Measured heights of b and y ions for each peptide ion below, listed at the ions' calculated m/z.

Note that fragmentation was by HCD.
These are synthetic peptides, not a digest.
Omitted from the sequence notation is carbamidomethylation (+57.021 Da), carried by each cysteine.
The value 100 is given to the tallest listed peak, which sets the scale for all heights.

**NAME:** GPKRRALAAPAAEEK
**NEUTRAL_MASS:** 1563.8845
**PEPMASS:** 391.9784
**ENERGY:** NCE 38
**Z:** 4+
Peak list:
147.11[26] [y1+]
155.08[5] [b2+]
222.81[1] [b6+++]
238.62[1] [y4++]
260.50[1] [b7+++]
276.16[31] [y2+]
283.18[1] [b3+]
284.18[2] [b8+++]
298.19[6] [b5++]
307.86[1] [b9+++]
322.67[7] [y6++]
333.71[9] [b6++]
340.21[1] [b10+++]
390.25[19] [b7++]
405.20[8] [y3+]
425.77[70] [b8++]
439.28[9] [b4+]
461.29[100] [b9++]
476.24[23] [y4+]
509.82[7] [b10++]
545.34[5] [b11++]
547.27[14] [y5+]
580.85[1] [b12++]
595.38[1] [b5+]
644.33[2] [y6+]
666.42[1] [b6+]
779.50[1] [b7+]
850.54[1] [b8+]
921.57[1] [b9+]
END

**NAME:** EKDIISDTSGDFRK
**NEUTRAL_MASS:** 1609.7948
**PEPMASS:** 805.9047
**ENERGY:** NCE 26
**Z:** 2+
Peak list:
147.11[8] [y1+]
258.14[17] [b2+]
373.17[25] [b3+]
450.28[45] [y3+]
486.26[29] [b4+]
506.74[8] [y9++]
599.34[14] [b5+]
619.82[9] [y11++]
677.34[17] [y12++]
709.36[18] [y6+]
732.85[14] [b13++]
741.38[14] [y13++]
801.40[13] [b7+]
810.41[24] [y7+]
925.44[21] [y8+]
1012.47[100] [y9+]
1125.55[72] [y10+]
1161.53[20] [b11+]
1238.64[21] [y11+]
1353.66[27] [y12+]
END

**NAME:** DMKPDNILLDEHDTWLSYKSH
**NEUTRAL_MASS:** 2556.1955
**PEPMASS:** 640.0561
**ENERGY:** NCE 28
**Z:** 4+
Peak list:
156.08[42] [y1+]
243.11[47] [y2+]
247.07[6] [b2+]
267.64[5] [y4++]
311.15[19] [y5++]
341.17[1] [y8+++]
351.15[9] [b6++]
367.70[10] [y6++]
371.20[21] [y3+]
375.17[5] [b3+]
407.69[7] [b7++]
425.20[3] [y10+++]
460.73[2] [y7++]
464.23[4] [b8++]
468.22[7] [y11+++]
506.56[5] [y12+++]
511.26[2] [y8++]
534.27[24] [y4+]
544.25[10] [y13+++]
568.77[4] [y9++]
581.95[10] [y14+++]
587.25[7] [b5+]
608.61[1] [b15+++]
619.64[1] [y15+++]
621.30[85] [y5+]
637.30[23] [y10++]
646.31[1] [b16+++]
675.32[2] [b17+++]
696.00[1] [y17+++]
701.29[80] [b6+]
701.82[20] [y11++]
728.35[39] [y18+++]
729.67[3] [b18+++]
734.38[23] [y6+]
759.34[55] [y12++]
768.85[5] [b13++]
771.05[10] [y19+++]
772.37[1] [b19+++]
801.38[2] [b20+++]
814.38[71] [b7+]
815.88[100] [y13++]
819.38[24] [b14++]
872.42[57] [y14++]
912.42[14] [b15++]
920.46[6] [y7+]
927.46[11] [b8+]
928.96[3] [y15++]
968.96[2] [b16++]
985.98[3] [y16++]
1012.48[1] [b17++]
1021.51[7] [y8+]
1040.54[1] [b9+]
1043.50[5] [y17++]
1136.54[7] [y9+]
1155.57[3] [b10+]
1273.60[2] [y10+]
1421.67[1] [b12+]
1517.67[1] [y12+]
END

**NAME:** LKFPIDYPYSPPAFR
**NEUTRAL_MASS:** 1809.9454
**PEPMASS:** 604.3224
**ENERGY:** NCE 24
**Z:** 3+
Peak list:
175.12[2] [y1+]
242.19[17] [b2+]
245.64[3] [y4++]
294.17[68] [y5++]
322.19[1] [y2+]
337.68[16] [y6++]
357.71[1] [b6++]
389.25[10] [b3+]
393.22[2] [y3+]
439.24[8] [b7++]
467.74[60] [y8++]
486.31[1] [b4+]
487.77[21] [b8++]
490.28[34] [y4+]
549.27[9] [y9++]
569.30[5] [b9++]
587.33[100] [y5+]
599.39[3] [b5+]
612.82[15] [b10++]
661.34[2] [b11++]
674.36[82] [y6+]
711.86[8] [y12++]
714.42[15] [b6+]
785.39[20] [y13++]
837.43[33] [y7+]
849.44[1] [y14++]
877.48[42] [b7+]
934.48[27] [y8+]
974.53[1] [b8+]
1097.54[2] [y9+]
1137.60[10] [b9+]
1212.57[1] [y10+]
1224.63[12] [b10+]
END

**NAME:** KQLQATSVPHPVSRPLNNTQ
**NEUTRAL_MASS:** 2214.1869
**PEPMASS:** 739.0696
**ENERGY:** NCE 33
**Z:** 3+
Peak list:
147.08[21] [y1+]
248.12[10] [y2+]
257.16[13] [b2+]
335.70[1] [b6++]
379.21[1] [b7++]
428.75[1] [b8++]
465.24[2] [y8++]
476.21[1] [y4+]
477.27[1] [b9++]
498.30[2] [b4+]
545.80[16] [b10++]
563.30[14] [y10++]
569.34[3] [b5+]
631.83[6] [y11++]
643.86[1] [b12++]
670.39[3] [b6+]
680.36[21] [y12++]
686.35[8] [y6+]
729.89[2] [y13++]
757.42[12] [b7+]
765.43[2] [b14++]
773.41[3] [y14++]
823.93[6] [y15++]
842.45[4] [y7+]
856.49[35] [b8+]
859.45[12] [y16++]
923.48[7] [y17++]
927.52[1] [b17++]
929.48[15] [y8+]
953.54[6] [b9+]
980.02[15] [y18++]
984.54[2] [b18++]
1028.55[8] [y9+]
1035.07[3] [b19++]
1044.05[4] [y19++]
1090.60[8] [b10+]
1125.60[100] [y10+]
1262.66[6] [y11+]
1359.71[21] [y12+]
END

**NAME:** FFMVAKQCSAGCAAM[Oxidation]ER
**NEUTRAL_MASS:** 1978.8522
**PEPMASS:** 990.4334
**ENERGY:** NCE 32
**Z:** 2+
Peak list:
175.12[17] [y1+]
295.14[100] [b2+]
426.18[76] [b3+]
522.23[4] [y4+]
525.25[21] [b4+]
593.27[4] [y5+]
596.29[14] [b5+]
692.79[20] [y12++]
728.31[21] [y13++]
753.30[4] [y6+]
810.32[18] [y7+]
843.36[14] [y15++]
852.44[26] [b7+]
881.36[7] [y8+]
968.39[16] [y9+]
1128.42[37] [y10+]
1256.48[45] [y11+]
1384.58[20] [y12+]
1455.61[23] [y13+]
END

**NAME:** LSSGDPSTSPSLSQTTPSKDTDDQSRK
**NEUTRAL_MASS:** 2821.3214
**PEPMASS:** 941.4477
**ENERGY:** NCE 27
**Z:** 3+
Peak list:
201.12[11] [b2+]
288.16[1] [b3+]
345.18[2] [b4+]
460.20[32] [b5+]
518.30[5] [y4+]
546.77[1] [y9++]
557.26[1] [b6+]
590.28[1] [y10++]
633.33[4] [y5+]
638.81[8] [y11++]
644.29[3] [b7+]
689.33[2] [y12++]
739.86[1] [y13++]
745.34[3] [b8+]
803.89[2] [y14++]
832.37[4] [b9+]
847.40[4] [y15++]
849.41[3] [y7+]
947.46[2] [y17++]
964.43[2] [y8+]
987.47[3] [b20++]
995.99[35] [y18++]
1039.50[20] [y19++]
1090.03[11] [y20++]
1092.53[1] [y9+]
1095.51[1] [b22++]
1129.54[1] [b12+]
1133.54[11] [y21++]
1182.07[100] [y22++]
1239.58[5] [y23++]
1268.09[6] [y24++]
1276.61[4] [y11+]
1311.61[7] [y25++]
1355.13[2] [y26++]
1377.66[1] [y12+]
1478.71[1] [y13+]
1730.81[1] [b18+]
END

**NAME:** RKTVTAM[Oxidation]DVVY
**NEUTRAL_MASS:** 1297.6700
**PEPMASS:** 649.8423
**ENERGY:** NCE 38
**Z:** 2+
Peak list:
182.08[26] [y1+]
281.15[13] [y2+]
285.20[2] [b2+]
329.21[4] [b6++]
386.25[2] [b3+]
402.72[7] [b7++]
460.24[100] [b8++]
485.32[11] [b4+]
509.77[9] [b9++]
586.37[12] [b5+]
657.40[16] [b6+]
804.44[8] [b7+]
919.47[60] [b8+]
1018.53[13] [b9+]
1117.60[2] [b10+]
END

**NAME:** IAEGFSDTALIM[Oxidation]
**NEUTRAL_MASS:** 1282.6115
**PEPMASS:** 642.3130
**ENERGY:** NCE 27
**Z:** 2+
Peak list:
166.05[100] [y1+]
185.13[11] [b2+]
279.14[53] [y2+]
314.17[3] [b3+]
371.19[2] [b4+]
392.22[9] [y3+]
463.26[3] [y4+]
518.26[3] [b5+]
564.31[2] [y5+]
720.32[2] [b7+]
766.37[1] [y7+]
821.37[8] [b8+]
892.40[25] [b9+]
970.46[1] [y9+]
1005.49[19] [b10+]
1099.50[1] [y10+]
1118.57[4] [b11+]
END